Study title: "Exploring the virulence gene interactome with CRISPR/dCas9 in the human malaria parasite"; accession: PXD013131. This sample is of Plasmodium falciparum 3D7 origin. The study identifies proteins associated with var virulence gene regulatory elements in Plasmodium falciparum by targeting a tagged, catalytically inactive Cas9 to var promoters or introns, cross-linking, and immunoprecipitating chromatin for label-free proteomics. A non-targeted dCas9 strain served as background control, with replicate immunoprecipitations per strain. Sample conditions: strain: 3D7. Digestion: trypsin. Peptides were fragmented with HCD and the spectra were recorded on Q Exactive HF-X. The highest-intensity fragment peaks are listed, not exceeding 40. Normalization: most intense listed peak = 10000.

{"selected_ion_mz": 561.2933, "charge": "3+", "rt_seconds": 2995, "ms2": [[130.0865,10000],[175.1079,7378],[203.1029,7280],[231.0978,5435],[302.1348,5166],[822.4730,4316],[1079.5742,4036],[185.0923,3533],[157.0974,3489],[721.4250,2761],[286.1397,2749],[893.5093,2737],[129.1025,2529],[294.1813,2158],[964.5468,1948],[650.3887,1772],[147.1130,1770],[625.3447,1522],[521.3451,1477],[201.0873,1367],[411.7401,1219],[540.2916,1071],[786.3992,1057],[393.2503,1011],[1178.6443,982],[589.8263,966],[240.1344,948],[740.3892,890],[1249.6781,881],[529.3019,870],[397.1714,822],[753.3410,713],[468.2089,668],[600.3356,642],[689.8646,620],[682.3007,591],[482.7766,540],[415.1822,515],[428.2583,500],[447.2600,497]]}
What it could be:
1. TTTEAVDAATAEKVFK [secure]
Modifications: none; Formula: C73H120N18O27; Monoisotopic mass: 1680.8570 Da; Mass error: +0.6 ppm; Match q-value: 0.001; From protein: Immunoglobulin G-binding protein G (spg, P06654); Protein positions: 242-257; Species: Streptococcus sp.; Precursor neutral mass: 1680.858 Da; Order not shown by the fragments: none
Peak annotations:
y1-NH3 130.0865
a2 175.1079
b2 203.1029
internal TE 231.0978
internal TEA 302.1348
y7 822.4730
y10 1079.5742
b2-H2O 185.0923
y6 721.4250
b3-H2O 286.1397
y8 893.5093
y1-H2O 129.1025
y2 294.1813
y9 964.5468
y5 650.3887
y1 147.1130
y12 2+ 625.3447
y4 521.3451
internal EA 201.0873
y7 2+ 411.7401
y10 2+ 540.2916
y3 393.2503
y11 1178.6443
y11 2+ 589.8263
y14 2+ 740.3892
y12 1249.6781
y13 2+ 689.8646
y9 2+ 482.7766
b4-H2O 415.1822
y8 2+ 447.2600